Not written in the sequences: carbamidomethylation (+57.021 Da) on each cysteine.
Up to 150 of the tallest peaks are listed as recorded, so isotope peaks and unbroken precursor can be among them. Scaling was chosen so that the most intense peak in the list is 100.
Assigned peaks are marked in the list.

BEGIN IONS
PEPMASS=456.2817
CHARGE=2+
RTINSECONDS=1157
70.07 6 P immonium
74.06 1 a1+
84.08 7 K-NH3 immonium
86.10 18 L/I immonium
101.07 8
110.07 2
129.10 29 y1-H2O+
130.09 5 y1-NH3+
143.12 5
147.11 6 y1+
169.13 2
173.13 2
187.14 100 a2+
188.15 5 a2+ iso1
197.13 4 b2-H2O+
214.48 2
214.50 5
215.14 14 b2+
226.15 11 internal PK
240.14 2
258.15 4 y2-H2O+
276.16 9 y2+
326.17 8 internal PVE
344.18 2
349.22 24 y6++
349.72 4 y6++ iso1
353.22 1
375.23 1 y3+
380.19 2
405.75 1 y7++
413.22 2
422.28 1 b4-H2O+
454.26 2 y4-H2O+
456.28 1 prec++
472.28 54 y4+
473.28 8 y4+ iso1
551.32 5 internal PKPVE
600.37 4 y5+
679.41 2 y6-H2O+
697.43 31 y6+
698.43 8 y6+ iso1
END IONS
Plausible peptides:
1. TLPKPVEK, very high, 99%
Theoretical neutral mass: 910.5488 Da
Cleavages seen: 7 of 7
Protein's organism: Dreissena polymorpha
Residues whose order the peaks leave open: none

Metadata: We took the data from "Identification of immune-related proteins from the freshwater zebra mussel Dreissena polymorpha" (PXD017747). The specimen is from Dreissena polymorpha. Cleaved with trypsin. Mass spectrometer: Q Exactive HF.